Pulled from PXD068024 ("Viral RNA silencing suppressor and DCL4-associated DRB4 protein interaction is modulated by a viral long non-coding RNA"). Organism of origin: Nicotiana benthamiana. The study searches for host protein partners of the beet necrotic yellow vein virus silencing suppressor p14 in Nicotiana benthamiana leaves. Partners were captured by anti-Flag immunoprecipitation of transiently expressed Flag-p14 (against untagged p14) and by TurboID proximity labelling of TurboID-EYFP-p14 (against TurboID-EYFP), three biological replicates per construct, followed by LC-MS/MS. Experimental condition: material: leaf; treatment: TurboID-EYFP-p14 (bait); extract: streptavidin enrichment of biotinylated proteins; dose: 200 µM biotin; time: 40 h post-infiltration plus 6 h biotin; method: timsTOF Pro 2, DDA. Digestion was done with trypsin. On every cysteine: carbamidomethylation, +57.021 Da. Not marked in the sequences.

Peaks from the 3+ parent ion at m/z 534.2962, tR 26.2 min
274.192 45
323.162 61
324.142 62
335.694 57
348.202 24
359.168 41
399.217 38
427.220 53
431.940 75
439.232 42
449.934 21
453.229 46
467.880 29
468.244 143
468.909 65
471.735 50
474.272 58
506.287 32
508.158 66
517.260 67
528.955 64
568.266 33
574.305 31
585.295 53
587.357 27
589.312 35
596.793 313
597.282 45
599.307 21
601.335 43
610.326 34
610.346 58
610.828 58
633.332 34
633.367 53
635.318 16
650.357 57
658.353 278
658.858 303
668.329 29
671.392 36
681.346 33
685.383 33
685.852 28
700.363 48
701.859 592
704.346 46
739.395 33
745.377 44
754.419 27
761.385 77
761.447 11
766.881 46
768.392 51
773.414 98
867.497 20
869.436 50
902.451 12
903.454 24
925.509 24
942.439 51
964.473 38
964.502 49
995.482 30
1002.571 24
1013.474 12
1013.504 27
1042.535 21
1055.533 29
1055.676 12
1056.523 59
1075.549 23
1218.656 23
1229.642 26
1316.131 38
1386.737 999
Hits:
* TIAPTDLKQPFDVR (confident)
Theoretical neutral mass: 1599.8621 Da
Error: +2.9 ppm
Bond coverage: 7 of 13
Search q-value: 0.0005
From protein: methylcrotonoyl-CoA carboxylase (LOC107776091, A0A1S3YH85)
Location: 325-338
Precursor neutral mass: 1599.867 Da
Order not shown by the fragments: T1-I2, T5-D6, L7-K8, P10-D12, V13-R14
Interpreted peaks: y12 (1386.74), y11²⁺ iso1 (658.86), y11²⁺ (658.35), y6 (761.39), internal-PTDL (427.22), y2 (274.19), y5 (633.33), y8 (1002.57), y10 (1218.66), b6 (599.31)